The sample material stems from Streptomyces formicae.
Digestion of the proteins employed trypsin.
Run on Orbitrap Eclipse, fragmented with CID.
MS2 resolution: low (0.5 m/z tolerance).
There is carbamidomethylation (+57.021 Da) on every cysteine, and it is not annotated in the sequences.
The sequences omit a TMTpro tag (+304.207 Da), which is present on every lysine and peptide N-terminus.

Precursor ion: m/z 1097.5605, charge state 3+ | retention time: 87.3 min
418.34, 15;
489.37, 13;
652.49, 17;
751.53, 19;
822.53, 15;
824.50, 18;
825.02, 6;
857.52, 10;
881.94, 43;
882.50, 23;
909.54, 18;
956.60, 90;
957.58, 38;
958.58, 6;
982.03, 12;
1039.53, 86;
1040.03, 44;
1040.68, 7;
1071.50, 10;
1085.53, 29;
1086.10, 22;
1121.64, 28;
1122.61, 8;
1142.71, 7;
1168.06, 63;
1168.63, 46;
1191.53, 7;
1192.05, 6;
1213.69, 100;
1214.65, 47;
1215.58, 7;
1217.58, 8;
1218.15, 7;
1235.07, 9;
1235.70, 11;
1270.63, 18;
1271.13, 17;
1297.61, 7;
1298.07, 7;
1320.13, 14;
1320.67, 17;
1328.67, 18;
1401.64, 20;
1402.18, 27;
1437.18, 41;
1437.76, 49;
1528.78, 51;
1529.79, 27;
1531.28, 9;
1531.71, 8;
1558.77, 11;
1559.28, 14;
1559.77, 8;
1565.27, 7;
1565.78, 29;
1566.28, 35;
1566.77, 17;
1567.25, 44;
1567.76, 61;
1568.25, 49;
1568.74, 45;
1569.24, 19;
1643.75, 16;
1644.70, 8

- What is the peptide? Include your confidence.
  LAYVASPDAALRDDAEDAADVCPLQAIR
Est. probability: 99%

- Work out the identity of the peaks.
  y7 857.52
y8 +V 956.60
y9 +D 1071.50
y10 +A 1142.71
y11 +A 1213.69
y12 +D 1328.67
y14 +AE 1528.78
y15 +D 1643.75
y20(2+) 1085.53
y22(2+) +PD 1191.53
y23(2+) +S 1235.07
y24(2+) +A 1270.63
y25(2+) +V 1320.13
y26(2+) +Y 1401.64
y27(2+) +A 1437.18
b1 +L 418.34
b2 +A 489.37
b3 +Y 652.49
b4 +V 751.53
b6 +AS 909.54
b8 +PD 1121.64
b13(2+) 824.50
b14(2+) +D 881.94
b16(2+) +AE 982.03
b17(2+) +D 1039.53
b20(2+) +AAD 1168.06
b21(2+) +V 1217.58
b22(2+) +C 1297.61
b27(2+) 1559.28
b5 or y15(2+) 822.53
y8+i 957.58
b8+i 1122.61
y11+i 1214.65
y14+i 1529.79
y15+i 1644.70